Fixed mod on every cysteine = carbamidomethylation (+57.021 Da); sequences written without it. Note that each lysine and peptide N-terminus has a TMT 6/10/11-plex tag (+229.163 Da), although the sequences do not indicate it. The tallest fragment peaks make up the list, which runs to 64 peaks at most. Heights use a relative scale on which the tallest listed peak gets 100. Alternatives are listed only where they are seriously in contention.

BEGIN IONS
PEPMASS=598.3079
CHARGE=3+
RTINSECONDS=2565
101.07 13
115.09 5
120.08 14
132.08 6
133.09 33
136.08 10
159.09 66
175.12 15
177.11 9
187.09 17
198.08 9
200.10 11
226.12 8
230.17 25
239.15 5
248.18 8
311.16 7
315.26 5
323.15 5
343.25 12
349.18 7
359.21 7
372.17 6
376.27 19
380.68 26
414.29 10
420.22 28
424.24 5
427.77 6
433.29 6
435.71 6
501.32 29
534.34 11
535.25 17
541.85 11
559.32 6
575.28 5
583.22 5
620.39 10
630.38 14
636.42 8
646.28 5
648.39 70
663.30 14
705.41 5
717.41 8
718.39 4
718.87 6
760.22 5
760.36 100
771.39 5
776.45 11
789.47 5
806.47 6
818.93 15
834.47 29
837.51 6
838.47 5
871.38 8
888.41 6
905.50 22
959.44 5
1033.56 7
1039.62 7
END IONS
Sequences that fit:
1) LASFWAQPQDASSR (confident)
Chemical formula: C77[13C]4H122N21[15N]O24 | Calculated monoisotopic mass: 1791.9107 Da | Share of listed intensity explained: 68% | Bond coverage: 12 of 13 | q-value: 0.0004 | Species: Mus musculus | Neutral mass: 1791.902 Da
Explained peaks:
y1 175.12
y3 349.18
y4 420.22
y5 535.25
y6 663.30
y7 760.36
y7^2+ 380.68
y8 888.41
b1 343.25
b2 414.29
b3 501.32
b4 648.39
b5 834.47
b6 905.50
b7 1033.56
y6-NH3 646.28
y6-H2O^2+ 323.15
y7-NH3^2+ 372.17
y8-NH3 871.38
y8-H2O^2+ 435.71
b4-H2O 630.38
a1 315.26
a4 620.39
a5 806.47
AQ internal 200.10
QP internal 226.12
immonium Q 101.07
immonium F 120.08
immonium W 159.09
cleaved tag 230.17

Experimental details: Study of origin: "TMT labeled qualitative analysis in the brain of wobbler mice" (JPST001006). This one is from Mus musculus. Sample conditions: material: brain; tmt mix: wobbler and wild type; fraction: 5. Protease: trypsin. Data were collected on Q Exactive.